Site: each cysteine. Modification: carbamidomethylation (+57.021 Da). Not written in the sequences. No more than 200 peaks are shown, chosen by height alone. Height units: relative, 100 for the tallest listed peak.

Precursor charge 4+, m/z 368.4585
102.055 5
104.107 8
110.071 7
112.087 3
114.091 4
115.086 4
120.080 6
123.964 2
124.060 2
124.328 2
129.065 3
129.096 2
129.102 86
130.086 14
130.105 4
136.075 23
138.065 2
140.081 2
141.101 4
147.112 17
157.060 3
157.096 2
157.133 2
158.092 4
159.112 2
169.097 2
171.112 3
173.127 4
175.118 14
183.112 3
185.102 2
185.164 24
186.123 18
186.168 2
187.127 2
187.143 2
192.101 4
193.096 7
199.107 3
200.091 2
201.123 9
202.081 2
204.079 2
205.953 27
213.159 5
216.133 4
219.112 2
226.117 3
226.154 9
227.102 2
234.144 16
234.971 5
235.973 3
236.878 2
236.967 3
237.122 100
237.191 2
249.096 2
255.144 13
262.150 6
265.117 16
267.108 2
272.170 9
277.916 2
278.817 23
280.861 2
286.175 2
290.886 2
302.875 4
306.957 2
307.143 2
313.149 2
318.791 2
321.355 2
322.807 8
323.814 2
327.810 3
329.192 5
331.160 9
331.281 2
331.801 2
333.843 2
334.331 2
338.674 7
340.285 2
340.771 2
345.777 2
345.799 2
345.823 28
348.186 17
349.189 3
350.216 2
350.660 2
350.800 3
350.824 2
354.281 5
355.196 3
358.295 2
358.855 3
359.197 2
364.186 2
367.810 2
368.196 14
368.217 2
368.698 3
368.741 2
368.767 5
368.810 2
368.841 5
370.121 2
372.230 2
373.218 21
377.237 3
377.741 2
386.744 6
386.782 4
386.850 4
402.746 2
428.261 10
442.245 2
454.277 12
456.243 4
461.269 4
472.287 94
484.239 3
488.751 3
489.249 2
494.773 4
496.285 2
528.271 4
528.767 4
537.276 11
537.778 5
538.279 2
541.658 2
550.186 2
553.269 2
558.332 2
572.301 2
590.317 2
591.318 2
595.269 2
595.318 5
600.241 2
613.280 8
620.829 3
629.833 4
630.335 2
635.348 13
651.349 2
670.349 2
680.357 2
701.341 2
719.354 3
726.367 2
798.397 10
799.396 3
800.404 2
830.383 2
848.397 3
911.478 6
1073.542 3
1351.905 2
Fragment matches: {"147.112": "y1 +K", "234.144": "y2 +S", "348.186": "y3 +N", "461.269": "y4 +L", "590.317": "y5 +E", "719.354": "y6 +E", "848.397": "y7 +Q[Deamidated]", "488.751": "y8++ +K", "1073.542": "y9 +P", "537.276": "y9++", "629.833": "y11++ +GK", "213.159": "b2 +VL", "129.102": "y1-H2O", "130.086": "y1-NH3", "216.133": "y2-H2O", "331.160": "y3-NH3", "572.301": "y5-H2O", "701.341": "y6-H2O", "830.383": "y7-H2O", "528.271": "y9-H2O++", "620.829": "y11-H2O++", "185.164": "a2", "102.055": "immonium E", "130.105": "y1-H2O isotope", "186.168": "a2 isotope", "349.189": "y3 isotope", "489.249": "y8++ isotope", "537.778": "y9++ isotope", "538.279": "y9++ 2nd isotope", "630.335": "y11++ isotope"}
Match: VLGKPKQ[Deamidated]EELNSK, high, 99%
Modified residues: deamidation on Q7; Monoisotopic mass: 1469.8090 Da; Mass error: -2.8 ppm; Bonds covered: 10 of 12; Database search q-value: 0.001; Neutral mass: 1469.805 Da; Order not shown by the fragments: V1-L2, G3-K4

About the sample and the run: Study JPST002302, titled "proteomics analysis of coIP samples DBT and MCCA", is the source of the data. Source species: Mus musculus. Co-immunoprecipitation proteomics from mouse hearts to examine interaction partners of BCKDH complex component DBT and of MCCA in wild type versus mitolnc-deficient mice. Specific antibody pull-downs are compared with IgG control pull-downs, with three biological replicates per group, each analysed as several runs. The sample: genotype: wild type; treatment: anti-DBT antibody pull-down. The protein sample was treated with trypsin for digestion. The instrument in this experiment was Q Exactive; ions were fragmented by HCD.